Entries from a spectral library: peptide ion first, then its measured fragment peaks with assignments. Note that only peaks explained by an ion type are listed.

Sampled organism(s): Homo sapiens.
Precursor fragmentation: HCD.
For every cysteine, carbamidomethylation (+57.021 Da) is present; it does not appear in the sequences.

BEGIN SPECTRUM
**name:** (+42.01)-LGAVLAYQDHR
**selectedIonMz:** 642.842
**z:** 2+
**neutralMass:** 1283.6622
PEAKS
110.072 : 3 immonium H, 128.107 : 7 a1,
129.066 : 2 internal GA, 136.076 : 3 immonium Y,
156.103 : 9 b1, 175.120 : 13 y1,
213.124 : 58 b2, 228.135 : 6 internal GAV,
256.167 : 18 a3, 284.162 : 100 b3,
312.179 : 46 y2, 355.238 : 10 a4,
383.231 : 48 b4, 395.188 : 3 y6(2+),
427.205 : 5 y3, 451.728 : 12 y7(2+),
496.316 : 15 b5, 501.266 : 3 y8(2+),
555.267 : 13 y4, 565.293 : 3 y10(2+),
567.351 : 2 b6, 718.329 : 41 y5,
789.367 : 65 y6, 840.458 : 2 b8-H2O,
885.422 : 2 y7-NH3, 902.452 : 73 y7,
1001.522 : 24 y8, 1072.566 : 2 y9,
1129.581 : 8 y10
END SPECTRUM
Probability: 99%

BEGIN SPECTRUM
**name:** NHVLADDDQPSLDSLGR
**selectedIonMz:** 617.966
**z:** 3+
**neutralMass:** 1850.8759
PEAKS
175.118 : 6 y1, 185.092 : 6 internal PS,
231.061 : 11 internal DD, 232.139 : 5 y2,
252.108 : 19 b2, 351.176 : 33 b3,
417.124 : 6 internal ADDD, 422.729 : 43 y8(2+),
432.255 : 26 y4, 440.692 : 6 b8(2+),
464.261 : 26 b4, 477.754 : 3 y9-H2O(2+),
535.298 : 20 b5, 547.281 : 27 y5,
650.324 : 19 b6, 660.366 : 22 y6,
747.399 : 34 y7, 765.351 : 20 b7,
826.441 : 8 y8-H2O, 844.450 : 100 y8,
880.372 : 16 b8, 955.480 : 6 y9-NH3,
991.411 : 5 b9-NH3, 1008.438 : 22 b9
END SPECTRUM
Probability: 99%